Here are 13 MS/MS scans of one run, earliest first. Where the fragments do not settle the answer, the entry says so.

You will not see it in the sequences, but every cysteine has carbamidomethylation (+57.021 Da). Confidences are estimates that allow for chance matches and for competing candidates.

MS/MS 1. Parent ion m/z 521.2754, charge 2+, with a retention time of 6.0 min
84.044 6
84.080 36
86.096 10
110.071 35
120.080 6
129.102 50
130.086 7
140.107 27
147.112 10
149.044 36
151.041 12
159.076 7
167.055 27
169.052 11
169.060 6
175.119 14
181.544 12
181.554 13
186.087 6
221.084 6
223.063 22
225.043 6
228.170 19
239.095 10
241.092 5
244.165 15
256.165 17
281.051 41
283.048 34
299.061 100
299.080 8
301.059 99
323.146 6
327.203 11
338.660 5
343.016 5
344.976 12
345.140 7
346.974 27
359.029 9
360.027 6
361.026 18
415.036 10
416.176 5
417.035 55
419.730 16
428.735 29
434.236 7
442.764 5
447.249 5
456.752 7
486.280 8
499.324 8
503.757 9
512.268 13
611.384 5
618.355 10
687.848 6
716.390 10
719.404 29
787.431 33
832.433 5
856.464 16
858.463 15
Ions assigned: y1 (175.119) | y4 (434.236) | y5 (618.355) | y6 (719.404) | y7 (856.464) | y7^2+ (428.735) | b2 (186.087) | b3 (323.146) | y7-H2O^2+ (419.730) | b2-NH3 (169.060) | p-H2O^2+ (512.268) | immonium Q-NH3 (84.044) | immonium H (110.071)
Candidate peptides:
#1 GQHTK(prop)TTGR 90%
Formula: C42H72N16O15
Mass error: -0.1 ppm
Protein: Small ribosomal subunit protein uS13 (RPS18, P62269)
Observed mass: 1040.536 Da

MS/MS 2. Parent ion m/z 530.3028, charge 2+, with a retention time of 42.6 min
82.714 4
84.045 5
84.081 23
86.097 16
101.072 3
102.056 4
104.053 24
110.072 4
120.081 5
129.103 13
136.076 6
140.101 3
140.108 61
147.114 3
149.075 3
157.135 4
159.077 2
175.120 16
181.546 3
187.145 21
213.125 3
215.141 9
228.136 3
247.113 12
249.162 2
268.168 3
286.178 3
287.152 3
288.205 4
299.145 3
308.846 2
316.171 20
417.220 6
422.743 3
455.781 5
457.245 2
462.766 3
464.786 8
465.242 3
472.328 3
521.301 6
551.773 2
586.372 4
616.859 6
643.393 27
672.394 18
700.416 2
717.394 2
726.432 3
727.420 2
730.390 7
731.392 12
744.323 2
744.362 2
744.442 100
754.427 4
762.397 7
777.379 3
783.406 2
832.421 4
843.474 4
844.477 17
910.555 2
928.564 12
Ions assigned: y1 (175.120) | y2 (288.205) | y3 (472.328) | y4 (586.372) | y5 (643.393) | y6 (744.442) | y7 (928.564) | y7^2+ (464.786) | b2 (316.171) | b3 (417.220) | y6-H2O (726.432) | y6-NH3 (727.420) | y7-H2O (910.555) | y7-H2O^2+ (455.781) | b2-NH3 (299.145) | p-H2O^2+ (521.301) | TG internal (159.077) | K(prop)T-H2O internal (268.168) | K(prop)T internal (286.178) | K(prop)TGN internal (457.245) | immonium L/I (86.097) | immonium M (104.053)
Candidate peptides:
#1 MK(prop)TGNK(prop)IR 90%
Formula: C45H82N14O13S
Mass error: +0.4 ppm
Observed mass: 1058.591 Da

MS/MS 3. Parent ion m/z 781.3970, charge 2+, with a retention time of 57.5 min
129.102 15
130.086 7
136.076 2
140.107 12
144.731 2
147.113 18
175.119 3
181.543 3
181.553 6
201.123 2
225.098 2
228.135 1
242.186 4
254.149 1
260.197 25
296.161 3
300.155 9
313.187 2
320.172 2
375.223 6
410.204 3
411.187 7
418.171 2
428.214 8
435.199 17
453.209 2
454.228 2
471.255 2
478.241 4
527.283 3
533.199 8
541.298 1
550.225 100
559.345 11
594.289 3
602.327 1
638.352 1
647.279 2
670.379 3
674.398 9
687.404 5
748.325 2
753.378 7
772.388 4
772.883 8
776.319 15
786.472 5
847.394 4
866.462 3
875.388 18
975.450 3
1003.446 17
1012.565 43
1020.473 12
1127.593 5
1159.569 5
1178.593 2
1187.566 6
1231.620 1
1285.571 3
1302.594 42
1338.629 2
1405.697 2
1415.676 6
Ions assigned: y1 (147.113) | y2 (260.197) | y3 (375.223) | y4 (559.345) | y5 (687.404) | y6 (786.472) | y8 (1012.565) | y9 (1127.593) | b2 (320.172) | b3 (435.199) | b4 (550.225) | b5 (647.279) | b6 (776.319) | b7 (875.388) | b8 (1003.446) | b9 (1187.566) | b9^2+ (594.289) | b10 (1302.594) | b11 (1415.676) | y1-H2O (129.102) | y1-NH3 (130.086) | y2-H2O (242.186) | y5-NH3 (670.379) | b3-NH3 (418.171) | b4-NH3 (533.199) | b10-NH3 (1285.571) | a6 (748.325) | a7 (847.394) | a8 (975.450) | a9 (1159.569) | p-H2O^2+ (772.388) | p-NH3^2+ (772.883) | VQ internal (228.135) | K(prop)D internal (300.155) | QK(prop) internal (313.187) | QK(prop)D internal (428.214) | PEVQ internal (454.228) | VQK(prop)D internal (527.283) | EVQK(prop) internal (541.298) | PEVQK(prop) internal (638.352) | PEVQK(prop)D internal (753.378) | immonium Y (136.076)
Candidate peptides:
#1 RYDDPEVQK(prop)DIK 90%
Formula: C68H108N18O24
Mass error: +0.7 ppm
Protein: Stress-70 protein, mitochondrial (HSPA9, P38646)
Observed mass: 1560.779 Da

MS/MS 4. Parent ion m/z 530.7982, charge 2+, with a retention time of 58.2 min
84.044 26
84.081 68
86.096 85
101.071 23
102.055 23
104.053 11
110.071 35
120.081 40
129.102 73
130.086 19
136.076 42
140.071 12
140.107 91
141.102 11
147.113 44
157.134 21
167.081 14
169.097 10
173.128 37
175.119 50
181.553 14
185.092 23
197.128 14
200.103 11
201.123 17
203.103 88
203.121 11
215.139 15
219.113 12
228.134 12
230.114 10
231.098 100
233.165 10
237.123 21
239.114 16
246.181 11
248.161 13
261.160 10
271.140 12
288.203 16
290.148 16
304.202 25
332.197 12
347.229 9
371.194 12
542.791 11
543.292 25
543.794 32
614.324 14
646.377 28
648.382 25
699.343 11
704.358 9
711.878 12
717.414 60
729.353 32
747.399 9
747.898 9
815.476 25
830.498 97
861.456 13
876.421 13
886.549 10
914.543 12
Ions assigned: y1 (147.113) | y2 (248.161) | y3 (347.229) | y5 (646.377) | y6 (717.414) | y7 (830.498) | b2 (231.098) | y1-H2O (129.102) | y1-NH3 (130.086) | a2 (203.103) | ADK(prop) internal (371.194) | immonium E-H2O (84.044) | immonium K-NH3 (84.081) | immonium L/I (86.096) | immonium E (102.055)
Candidate peptides:
#1 TELADK(prop)VTK 90%
Formula: C46H81N11O17
Mass error: +0.6 ppm
Protein: Myosin-9 (MYH9, P35579)
Observed mass: 1059.582 Da

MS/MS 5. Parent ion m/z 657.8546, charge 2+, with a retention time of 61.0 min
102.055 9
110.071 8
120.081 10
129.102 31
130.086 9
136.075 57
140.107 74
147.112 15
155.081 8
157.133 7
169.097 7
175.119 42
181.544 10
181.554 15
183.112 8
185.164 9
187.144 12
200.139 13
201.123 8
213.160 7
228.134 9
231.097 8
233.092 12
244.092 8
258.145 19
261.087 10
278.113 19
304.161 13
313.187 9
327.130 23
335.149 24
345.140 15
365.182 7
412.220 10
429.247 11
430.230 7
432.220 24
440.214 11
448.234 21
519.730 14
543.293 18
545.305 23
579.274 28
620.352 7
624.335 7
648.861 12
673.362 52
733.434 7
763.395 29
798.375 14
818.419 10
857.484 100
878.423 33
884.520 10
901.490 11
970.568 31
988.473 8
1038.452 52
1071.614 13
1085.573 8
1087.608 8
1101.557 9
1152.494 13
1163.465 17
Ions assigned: y1 (175.119) | y2 (304.161) | y3 (432.220) | y4 (545.305) | y5 (673.362) | y6 (857.484) | y6^2+ (429.247) | y7 (970.568) | y8 (1071.614) | b3 (244.092) | b4 (345.140) | b4-H2O (327.130) | b5-H2O (440.214) | b6-H2O (624.335) | immonium E (102.055)
Candidate peptides:
#1 GGETIK(prop)QLQER 90%
Formula: C55H95N17O20
Mass error: +0.5 ppm
Observed mass: 1313.695 Da

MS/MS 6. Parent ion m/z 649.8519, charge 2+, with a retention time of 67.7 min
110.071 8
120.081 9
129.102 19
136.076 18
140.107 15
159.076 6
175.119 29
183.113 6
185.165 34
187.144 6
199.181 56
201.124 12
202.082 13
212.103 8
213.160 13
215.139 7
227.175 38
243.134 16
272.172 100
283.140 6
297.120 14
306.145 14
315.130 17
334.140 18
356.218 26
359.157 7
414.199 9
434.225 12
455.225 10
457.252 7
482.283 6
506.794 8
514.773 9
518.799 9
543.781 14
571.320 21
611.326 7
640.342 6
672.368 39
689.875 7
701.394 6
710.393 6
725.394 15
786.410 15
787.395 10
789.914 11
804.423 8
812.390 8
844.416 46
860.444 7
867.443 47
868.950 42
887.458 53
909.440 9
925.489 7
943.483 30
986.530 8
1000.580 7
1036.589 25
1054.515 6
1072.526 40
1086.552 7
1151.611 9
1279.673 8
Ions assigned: y1 (175.119) | y4 (571.320) | y5 (672.368) | y6 (787.395) | y7 (844.416) | y8 (943.483) | y9 (1072.526) | b2 (227.175) | b3 (356.218) | y7-NH3^2+ (414.199) | y9-H2O (1054.515) | a2 (199.181)
Candidate peptides:
#1 IIEVGDTPK(prop)DR 90%
Formula: C56H95N15O20
Mass error: +1.1 ppm
Observed mass: 1297.689 Da

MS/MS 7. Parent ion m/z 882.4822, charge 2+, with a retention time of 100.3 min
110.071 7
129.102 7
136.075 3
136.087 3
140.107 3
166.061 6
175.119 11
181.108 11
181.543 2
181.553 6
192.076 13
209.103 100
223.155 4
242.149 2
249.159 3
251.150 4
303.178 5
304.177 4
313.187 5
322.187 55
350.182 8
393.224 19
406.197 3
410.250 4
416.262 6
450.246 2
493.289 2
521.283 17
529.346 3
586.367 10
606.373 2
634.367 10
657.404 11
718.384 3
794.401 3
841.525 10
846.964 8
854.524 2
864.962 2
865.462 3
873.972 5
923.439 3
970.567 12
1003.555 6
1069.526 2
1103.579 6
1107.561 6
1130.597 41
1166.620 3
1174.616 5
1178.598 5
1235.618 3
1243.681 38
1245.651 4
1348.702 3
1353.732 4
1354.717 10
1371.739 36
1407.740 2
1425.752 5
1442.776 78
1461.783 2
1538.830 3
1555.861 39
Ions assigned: y1 (175.119) | y2 (303.178) | y3 (416.262) | y4 (529.346) | y5 (586.367) | y6 (657.404) | y7 (841.525) | y8 (970.567) | y9 (1130.597) | y10 (1243.681) | y11 (1371.739) | y12 (1442.776) | y13 (1555.861) | y14^2+ (846.964) | b2 (209.103) | b3 (322.187) | b4 (393.224) | b5 (521.283) | b6 (634.367) | b7 (794.401) | b8 (923.439) | b9 (1107.561) | b10 (1178.598) | b11 (1235.618) | b12 (1348.702) | b13 (1461.783) | y11-H2O (1353.732) | y11-NH3 (1354.717) | y12-NH3 (1425.752) | y13-NH3 (1538.830) | b3-H2O (304.177) | a2 (181.108) | a5 (493.289) | a6 (606.373) | p-NH3^2+ (873.972) | HI-CO internal (223.155) | QL internal (242.149) | HI internal (251.150) | IAQ internal (313.187) | HIAQ internal (450.246) | immonium H (110.071)
Candidate peptides:
#1 AHIAQLCEK(prop)AGLLQR 90%
Formula: C76H130N24O22S
Mass error: -0.8 ppm
Protein: Clathrin heavy chain 1 (CLTC, Q00610)
Observed mass: 1762.950 Da

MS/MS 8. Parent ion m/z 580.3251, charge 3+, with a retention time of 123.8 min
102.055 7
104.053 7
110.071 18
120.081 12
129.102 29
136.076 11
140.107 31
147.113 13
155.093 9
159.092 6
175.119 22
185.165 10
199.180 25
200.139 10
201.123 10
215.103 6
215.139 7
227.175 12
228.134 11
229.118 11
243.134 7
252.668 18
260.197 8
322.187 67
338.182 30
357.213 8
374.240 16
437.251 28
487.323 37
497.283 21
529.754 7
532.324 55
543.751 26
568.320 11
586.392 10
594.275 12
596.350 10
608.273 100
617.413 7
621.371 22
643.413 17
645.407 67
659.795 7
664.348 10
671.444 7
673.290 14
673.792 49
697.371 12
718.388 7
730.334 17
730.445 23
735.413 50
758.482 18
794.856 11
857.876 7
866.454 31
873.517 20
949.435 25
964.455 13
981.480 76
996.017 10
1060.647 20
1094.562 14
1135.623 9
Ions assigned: y1 (175.119) | y2 (338.182) | y3 (437.251) | y4 (621.371) | y5 (735.413) | y6 (866.454) | y7 (981.480) | y8 (1094.562) | b2 (322.187) | b4 (532.324) | b5 (645.407) | b7 (873.517) | y5-NH3 (718.388) | y7-NH3 (964.455) | a5 (617.413) | LL-CO internal (199.180) | ID-CO internal (201.123) | LL internal (227.175) | ID internal (229.118) | immonium M (104.053) | immonium H (110.071) | immonium Y (136.076)
Candidate peptides:
#1 HK(prop)PLLIDMNK(prop)VYR 90%
Formula: C80H131N21O20S
Mass error: -3.7 ppm
Protein: Plectin (PLEC, Q15149)
Observed mass: 1737.953 Da

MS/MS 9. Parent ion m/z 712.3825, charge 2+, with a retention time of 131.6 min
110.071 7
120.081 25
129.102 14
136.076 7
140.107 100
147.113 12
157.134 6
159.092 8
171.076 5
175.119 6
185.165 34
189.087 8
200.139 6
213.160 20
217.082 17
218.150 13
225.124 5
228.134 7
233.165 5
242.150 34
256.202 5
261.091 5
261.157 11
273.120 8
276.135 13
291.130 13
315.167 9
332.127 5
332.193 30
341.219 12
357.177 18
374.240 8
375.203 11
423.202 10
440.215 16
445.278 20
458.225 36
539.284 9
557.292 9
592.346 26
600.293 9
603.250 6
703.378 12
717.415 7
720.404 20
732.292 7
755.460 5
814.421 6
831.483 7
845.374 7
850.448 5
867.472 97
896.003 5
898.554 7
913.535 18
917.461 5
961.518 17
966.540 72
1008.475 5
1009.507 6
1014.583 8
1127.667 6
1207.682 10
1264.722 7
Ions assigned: y1 (147.113) | y2 (218.150) | y3 (332.193) | y4 (445.278) | y5 (592.346) | y6 (720.404) | y7 (867.472) | y8 (966.540) | y10 (1207.682) | b2 (217.082) | b4 (458.225) | b5 (557.292) | y1-H2O (129.102) | y2-H2O (200.139) | y3-NH3 (315.167) | y7-NH3 (850.448) | b4-H2O (440.215) | b5-H2O (539.284) | a2 (189.087) | p-H2O^2+ (703.378) | LN internal (228.134) | GK(prop) internal (242.150) | FQ internal (276.135) | GK(prop)V internal (341.219) | DGK(prop) internal (357.177) | VFQ internal (375.203) | FQF internal (423.202) | immonium F (120.081)
Candidate peptides:
#1 TDGK(prop)VFQFLNAK 90%
Formula: C66H102N16O19
Mass error: -0.2 ppm
Protein: Large ribosomal subunit protein eL24 (RPL24, P83731)
Observed mass: 1422.750 Da

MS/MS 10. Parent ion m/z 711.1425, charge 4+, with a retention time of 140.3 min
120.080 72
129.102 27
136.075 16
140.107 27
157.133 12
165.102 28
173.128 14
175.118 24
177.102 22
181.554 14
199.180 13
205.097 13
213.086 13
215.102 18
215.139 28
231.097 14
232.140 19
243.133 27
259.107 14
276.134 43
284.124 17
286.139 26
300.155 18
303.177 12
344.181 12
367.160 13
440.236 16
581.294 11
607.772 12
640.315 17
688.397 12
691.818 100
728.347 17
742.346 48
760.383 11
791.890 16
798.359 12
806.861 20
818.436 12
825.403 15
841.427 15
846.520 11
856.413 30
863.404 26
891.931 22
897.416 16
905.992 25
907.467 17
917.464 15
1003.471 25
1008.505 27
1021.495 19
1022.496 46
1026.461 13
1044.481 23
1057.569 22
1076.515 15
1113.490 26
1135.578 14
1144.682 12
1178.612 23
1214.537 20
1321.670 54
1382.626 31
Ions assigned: -
Candidate peptides: none found
Observed mass: 2840.541 Da

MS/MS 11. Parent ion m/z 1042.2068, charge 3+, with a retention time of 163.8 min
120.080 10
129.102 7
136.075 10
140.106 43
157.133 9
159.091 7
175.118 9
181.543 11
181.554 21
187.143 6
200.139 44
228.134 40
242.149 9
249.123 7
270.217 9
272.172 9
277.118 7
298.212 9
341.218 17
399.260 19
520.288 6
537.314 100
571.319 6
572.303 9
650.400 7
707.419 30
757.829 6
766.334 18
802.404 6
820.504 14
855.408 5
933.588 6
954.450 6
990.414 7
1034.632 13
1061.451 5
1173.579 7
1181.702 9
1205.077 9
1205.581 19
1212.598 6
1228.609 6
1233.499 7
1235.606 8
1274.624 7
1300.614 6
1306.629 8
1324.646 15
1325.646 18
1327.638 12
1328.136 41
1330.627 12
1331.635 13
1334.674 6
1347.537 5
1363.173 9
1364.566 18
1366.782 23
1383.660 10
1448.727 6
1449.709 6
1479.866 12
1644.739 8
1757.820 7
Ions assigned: y1 (175.118) | y2 (272.172) | y5 (537.314) | y6 (650.400) | y7 (707.419) | y8 (820.504) | y9 (933.588) | y10 (1034.632) | y11 (1181.702) | y13 (1366.782) | y14 (1479.866) | b8 (990.414) | b9 (1061.451) | b11 (1233.499) | b12 (1347.537) | b13^2+ (766.334) | b14 (1644.739) | b15 (1757.820) | y5-NH3 (520.288) | b13-NH3^2+ (757.829) | b22-H2O^2+ (1228.609) | immonium F (120.080)
Candidate peptides:
#1 VCQGEREMAGDNK(prop)LLGQFTLIGIPPAPR with an M+1 precursor 90%
Formula: C136H223N39O41S2
Protein: Stress-70 protein, mitochondrial (HSPA9, P38646)
Observed mass: 3123.599 Da (M+1 peak)

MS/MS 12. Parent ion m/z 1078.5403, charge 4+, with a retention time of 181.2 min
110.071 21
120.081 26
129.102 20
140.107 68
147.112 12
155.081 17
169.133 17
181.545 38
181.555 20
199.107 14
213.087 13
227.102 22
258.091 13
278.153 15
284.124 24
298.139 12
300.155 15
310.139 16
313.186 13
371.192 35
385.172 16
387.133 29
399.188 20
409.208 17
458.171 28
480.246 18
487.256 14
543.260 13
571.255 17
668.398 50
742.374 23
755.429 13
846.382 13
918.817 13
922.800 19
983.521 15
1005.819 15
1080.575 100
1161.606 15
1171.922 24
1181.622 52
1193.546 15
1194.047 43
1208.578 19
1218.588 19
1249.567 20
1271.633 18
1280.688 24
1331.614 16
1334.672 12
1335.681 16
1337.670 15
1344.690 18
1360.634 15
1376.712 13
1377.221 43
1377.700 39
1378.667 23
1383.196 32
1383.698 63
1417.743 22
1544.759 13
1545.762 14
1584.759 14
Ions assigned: y1 (147.112) | y6 (668.398) | y7 (755.429) | y9 (983.521) | y10 (1080.575) | y11 (1181.622) | y12 (1280.688) | y13 (1417.743) | y24^2+ (1334.672) | y25^2+ (1383.196) | b7 (742.374) | b12 (1360.634) | b13 (1544.759) | y1-H2O (129.102) | b3-NH3 (298.139) | PGE internal (284.124) | EAV internal (300.155) | PPD internal (310.139) | PGET internal (385.172) | PPDV internal (409.208) | immonium H (110.071) | immonium F (120.081) | y25^2+ isotope (1383.698) | b13 isotope (1545.762)
Candidate peptides:
#1 ADKQEAVFENLDK(prop)PGETQVISYEMLHVTPPMSPPDVLK with an M+2 precursor 25%
#2 ADK(prop)QEAVFENLDKPGETQVISYEMLHVTPPMSPPDVLK with an M+2 precursor 10%
Localization is not certain.
Observed mass: 4310.132 Da (M+2 peak)

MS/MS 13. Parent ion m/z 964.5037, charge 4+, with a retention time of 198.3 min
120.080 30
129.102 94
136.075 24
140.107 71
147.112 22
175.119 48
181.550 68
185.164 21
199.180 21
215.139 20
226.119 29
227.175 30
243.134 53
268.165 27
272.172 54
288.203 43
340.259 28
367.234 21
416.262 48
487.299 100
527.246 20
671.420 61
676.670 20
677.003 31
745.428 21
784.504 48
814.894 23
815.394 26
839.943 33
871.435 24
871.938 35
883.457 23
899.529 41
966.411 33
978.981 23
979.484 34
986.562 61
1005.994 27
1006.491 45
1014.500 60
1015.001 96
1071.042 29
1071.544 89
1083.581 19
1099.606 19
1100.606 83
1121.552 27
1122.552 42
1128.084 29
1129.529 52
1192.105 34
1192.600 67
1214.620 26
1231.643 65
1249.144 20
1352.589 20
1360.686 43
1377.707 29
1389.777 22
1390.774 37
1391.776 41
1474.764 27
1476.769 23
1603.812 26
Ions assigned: y1 (175.119) | y2 (288.203) | y3 (416.262) | y4 (487.299) | y5 (671.420) | y6 (784.504) | y7 (899.529) | y8 (986.562) | y9 (1100.606) | y10 (1231.643) | y11 (1360.686) | y23^3+ (883.457) | y9-NH3 (1083.581) | y10-NH3 (1214.620) | b5-NH3^2+ (268.165) | a2 (185.164) | immonium F (120.080)
Candidate peptides:
#1 IVKPNGEKPDEFESGISQALLELEMNSDLK(prop)AQLR 40%
Observed mass: 3853.986 Da

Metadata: Species in the dataset: Escherichia coli and Homo sapiens. Experimental condition: strain: A549; material: cells; treatment: 4% formaldehyde fixation; dose: 1 mM labeling reagent; time: 30 min labeling; medium: Ham's F-12K with 10% FBS. The protease used was trypsin. MS/MS on Orbitrap Eclipse, fragmentation by HCD.